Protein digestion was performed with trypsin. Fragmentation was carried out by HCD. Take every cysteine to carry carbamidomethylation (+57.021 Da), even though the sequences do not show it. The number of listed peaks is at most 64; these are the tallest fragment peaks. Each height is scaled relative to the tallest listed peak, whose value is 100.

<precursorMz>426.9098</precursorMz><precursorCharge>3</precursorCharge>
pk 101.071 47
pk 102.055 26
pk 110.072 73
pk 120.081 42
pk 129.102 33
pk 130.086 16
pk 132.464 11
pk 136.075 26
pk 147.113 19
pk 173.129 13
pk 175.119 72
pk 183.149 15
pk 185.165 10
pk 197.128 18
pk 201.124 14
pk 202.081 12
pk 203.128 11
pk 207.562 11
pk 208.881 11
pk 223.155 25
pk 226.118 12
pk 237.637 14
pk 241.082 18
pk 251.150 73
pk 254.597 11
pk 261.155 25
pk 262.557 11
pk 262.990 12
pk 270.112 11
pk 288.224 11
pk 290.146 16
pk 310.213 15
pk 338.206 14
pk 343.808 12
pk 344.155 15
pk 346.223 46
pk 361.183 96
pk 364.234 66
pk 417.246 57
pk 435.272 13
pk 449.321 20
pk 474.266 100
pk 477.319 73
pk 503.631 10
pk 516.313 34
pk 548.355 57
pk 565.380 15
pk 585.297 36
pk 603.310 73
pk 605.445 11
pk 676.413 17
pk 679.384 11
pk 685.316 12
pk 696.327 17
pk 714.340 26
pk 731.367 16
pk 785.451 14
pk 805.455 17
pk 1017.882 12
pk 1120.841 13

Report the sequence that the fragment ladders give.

Precursor record: m/z 426.9098 | charge 3+ | neutral mass 1277.708 Da.

With water plus a proton (19.018) as the starting point, the y ladder from the C-terminus reads:
y1 175.119: +156.101 = R
y2 290.146: +115.027 = D
y3 361.183: +71.037 = A
y4 474.266: +113.083 = L/I
y5 603.310: +129.044 = E
y6 731.367: +128.057 = Q
How far from the last y ion to MH+? 547.35 = a gap, left open

b ions read from the N-terminal end; the starting point is a proton (1.007):
b2 251.150: +250.143 = perhaps H + L/I (order unknown)
b3 364.234: +113.084 = L/I
b4 477.319: +113.085 = L/I
b5 548.355: +71.036 = A
b6 676.413: +128.058 = Q
b7 805.455: +129.042 = E

Sequence with mass gaps: [gap 250.143]LLAQELADR. Any L could be I.

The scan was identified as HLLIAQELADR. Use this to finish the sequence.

The gap of 250.143 is HL, calculated 250.143.
The whole peptide comes to 1277.709 Da, against 1277.708 measured.

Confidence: very high, 99%
Assignments: {"imm(Q)": 101.07, "imm(E)": 102.06, "imm(H)": 110.07, "y1": 175.12, "a2": 223.16, "y4++": 237.64, "b2": 251.15, "y2": 290.15, "y3-NH3": 344.16, "b3-H2O": 346.22, "y3": 361.18, "b3": 364.23, "a4": 449.32, "y4": 474.27, "b4": 477.32, "b5": 548.36, "y5-H2O": 585.30, "y5": 603.31, "b6": 676.41, "y6-NH3": 714.34, "y6": 731.37, "b7": 805.46}